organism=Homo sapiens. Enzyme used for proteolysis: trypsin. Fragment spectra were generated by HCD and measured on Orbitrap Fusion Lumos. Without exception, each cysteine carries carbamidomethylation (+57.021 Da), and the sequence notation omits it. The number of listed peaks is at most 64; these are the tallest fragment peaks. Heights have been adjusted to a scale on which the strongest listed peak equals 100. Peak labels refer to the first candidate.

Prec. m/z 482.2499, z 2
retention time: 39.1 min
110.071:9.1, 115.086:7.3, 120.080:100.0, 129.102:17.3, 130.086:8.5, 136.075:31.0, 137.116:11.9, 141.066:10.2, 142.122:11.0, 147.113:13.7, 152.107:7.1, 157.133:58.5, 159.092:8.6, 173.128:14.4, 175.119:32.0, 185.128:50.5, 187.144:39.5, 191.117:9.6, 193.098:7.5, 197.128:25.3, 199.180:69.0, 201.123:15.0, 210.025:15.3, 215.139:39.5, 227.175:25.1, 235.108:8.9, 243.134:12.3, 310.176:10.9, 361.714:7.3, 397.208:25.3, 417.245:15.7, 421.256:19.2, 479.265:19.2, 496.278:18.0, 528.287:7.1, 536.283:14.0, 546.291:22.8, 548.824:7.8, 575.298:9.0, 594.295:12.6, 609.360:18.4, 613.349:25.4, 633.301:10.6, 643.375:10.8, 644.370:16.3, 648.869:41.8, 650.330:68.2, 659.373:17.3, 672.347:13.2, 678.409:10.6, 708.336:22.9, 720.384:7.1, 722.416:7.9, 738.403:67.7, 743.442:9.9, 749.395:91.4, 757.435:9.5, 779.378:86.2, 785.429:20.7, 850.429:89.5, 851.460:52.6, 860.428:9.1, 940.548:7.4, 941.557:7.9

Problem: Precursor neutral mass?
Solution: The calculation (m/z − 1.00728) × 2 returns 962.485 Da.

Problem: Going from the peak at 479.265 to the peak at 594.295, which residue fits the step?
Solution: The residue mass of aspartate (D) is 115.027, which matches the gap of 115.030.

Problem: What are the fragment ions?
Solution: 479.27 -> y3 +FFR(+10.01); 594.30 -> y4 +D; 708.34 -> y5 +N; 185.13 -> b2 +LA; 779.38 -> b7; 157.13 -> a2; 120.08 -> Imm-F

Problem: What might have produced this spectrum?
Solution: LAANDFFR(+10.01) (99%)

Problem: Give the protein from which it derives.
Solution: Mitochondrial glutamate carrier 1 (SLC25A22, Q9H936), residues 84 to 91 (not unique: other genes encoding it, 1).

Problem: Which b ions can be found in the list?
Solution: b2 and b7.

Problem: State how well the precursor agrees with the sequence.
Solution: The calculated value is m/z 482.2497, and the resulting error is +0.3 ppm.